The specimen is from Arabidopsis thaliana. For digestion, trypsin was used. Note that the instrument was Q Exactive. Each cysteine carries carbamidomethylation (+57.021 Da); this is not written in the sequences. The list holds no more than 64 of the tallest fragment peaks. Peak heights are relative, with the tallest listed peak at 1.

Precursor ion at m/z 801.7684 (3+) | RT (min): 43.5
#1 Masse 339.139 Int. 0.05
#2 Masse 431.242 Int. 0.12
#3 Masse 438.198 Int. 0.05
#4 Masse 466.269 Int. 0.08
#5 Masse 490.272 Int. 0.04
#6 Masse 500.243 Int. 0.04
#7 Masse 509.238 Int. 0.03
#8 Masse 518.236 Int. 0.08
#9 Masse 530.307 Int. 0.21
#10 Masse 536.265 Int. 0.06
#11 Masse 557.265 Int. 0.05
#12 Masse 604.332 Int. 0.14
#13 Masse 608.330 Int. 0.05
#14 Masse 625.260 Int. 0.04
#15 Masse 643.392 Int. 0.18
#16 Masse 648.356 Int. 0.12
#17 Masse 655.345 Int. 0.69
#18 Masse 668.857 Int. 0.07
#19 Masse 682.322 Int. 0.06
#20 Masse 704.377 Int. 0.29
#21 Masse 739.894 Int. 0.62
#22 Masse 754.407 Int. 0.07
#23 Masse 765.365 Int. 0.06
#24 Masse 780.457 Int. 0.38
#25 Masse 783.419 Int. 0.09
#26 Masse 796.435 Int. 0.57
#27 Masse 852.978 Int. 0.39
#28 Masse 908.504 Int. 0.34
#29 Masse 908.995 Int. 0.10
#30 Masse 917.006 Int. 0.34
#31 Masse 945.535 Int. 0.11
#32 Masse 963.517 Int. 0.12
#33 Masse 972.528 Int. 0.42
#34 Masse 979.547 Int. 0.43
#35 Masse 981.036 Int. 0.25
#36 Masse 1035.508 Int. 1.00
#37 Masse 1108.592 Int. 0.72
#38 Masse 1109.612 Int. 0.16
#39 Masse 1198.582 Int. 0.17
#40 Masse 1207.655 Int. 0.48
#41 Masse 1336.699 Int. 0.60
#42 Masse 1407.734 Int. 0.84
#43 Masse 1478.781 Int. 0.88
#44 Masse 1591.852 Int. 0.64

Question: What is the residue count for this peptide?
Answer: 23 residues long.

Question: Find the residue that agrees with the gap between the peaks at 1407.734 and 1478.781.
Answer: The gap is 71.047, which matches alanine (A), residue mass 71.037.

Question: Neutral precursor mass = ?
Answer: 2402.283 Da, where the mass equals 3 times (m/z − 1.00728).

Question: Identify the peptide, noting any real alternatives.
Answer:
#1 GQGSIQQLLAAEVEAQHIVNAAR (confidence 99%)

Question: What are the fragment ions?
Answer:
- y_4, 431.242
- y_9++, 490.272
- y_5, 530.307
- y_11++, 604.332
- y_6, 643.392
- y_12++, 668.857
- b_7-NH3, 682.322
- y_13++, 704.377
- y_14++, 739.894
- y_7, 780.457
- y_15++, 796.435
- y_16++, 852.978
- y_8, 908.504
- y_17++, 917.006
- y_18-NH3++, 972.528
- y_9, 979.547
- y_18++, 981.036
- y_10, 1108.592
- y_21++, 1109.612
- y_11, 1207.655
- y_12, 1336.699
- y_13, 1407.734
- y_14, 1478.781
- y_15, 1591.852

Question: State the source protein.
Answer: V-type proton ATPase subunit G1 (VHA-G1, O82628), residues 6 to 28; number of other genes with the same peptide: 1.